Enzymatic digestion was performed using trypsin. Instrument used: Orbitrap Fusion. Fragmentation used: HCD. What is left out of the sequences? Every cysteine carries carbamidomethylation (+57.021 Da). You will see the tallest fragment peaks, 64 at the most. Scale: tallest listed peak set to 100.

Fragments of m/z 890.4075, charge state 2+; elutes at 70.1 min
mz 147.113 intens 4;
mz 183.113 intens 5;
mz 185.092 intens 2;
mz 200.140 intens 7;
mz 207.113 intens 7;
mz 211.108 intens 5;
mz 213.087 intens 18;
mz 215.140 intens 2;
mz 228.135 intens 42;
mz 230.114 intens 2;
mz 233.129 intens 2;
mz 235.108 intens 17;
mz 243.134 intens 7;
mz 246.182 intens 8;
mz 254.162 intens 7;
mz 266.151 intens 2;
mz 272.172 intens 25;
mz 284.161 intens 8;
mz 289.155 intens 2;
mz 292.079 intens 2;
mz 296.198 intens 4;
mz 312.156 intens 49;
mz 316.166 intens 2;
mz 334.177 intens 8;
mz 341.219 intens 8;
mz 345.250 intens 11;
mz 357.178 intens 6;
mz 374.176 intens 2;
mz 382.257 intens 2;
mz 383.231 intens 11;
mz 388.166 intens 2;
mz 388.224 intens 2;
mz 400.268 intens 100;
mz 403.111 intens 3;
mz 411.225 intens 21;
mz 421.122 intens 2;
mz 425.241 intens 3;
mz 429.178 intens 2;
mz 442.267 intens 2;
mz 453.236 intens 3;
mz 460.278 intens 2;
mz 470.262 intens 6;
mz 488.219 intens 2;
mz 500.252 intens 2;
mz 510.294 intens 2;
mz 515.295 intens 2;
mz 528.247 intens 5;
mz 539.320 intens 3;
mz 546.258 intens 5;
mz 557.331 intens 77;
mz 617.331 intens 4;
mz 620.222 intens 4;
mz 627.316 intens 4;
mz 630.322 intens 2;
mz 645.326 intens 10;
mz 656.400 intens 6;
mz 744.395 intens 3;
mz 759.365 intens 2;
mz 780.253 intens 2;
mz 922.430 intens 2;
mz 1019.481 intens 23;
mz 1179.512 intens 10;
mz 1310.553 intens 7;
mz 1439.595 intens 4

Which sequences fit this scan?
1. LNIEMCPYEDDPRK (firm)

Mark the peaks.
147.113 → y1
400.268 → y3
515.295 → y4
630.322 → y5
759.365 → y6
922.430 → y7
1019.481 → y8
1179.512 → y9
1310.553 → y10
1439.595 → y11
228.135 → b2
341.219 → b3
470.262 → b4
382.257 → y3-H2O
211.108 → b2-NH3
453.236 → b4-NH3
200.140 → a2
442.267 → a4
357.178 → NIE internal
374.176 → IEM internal
403.111 → EMC-H2O internal
421.122 → EMC internal
488.219 → NIEM internal
620.222 → PYEDD internal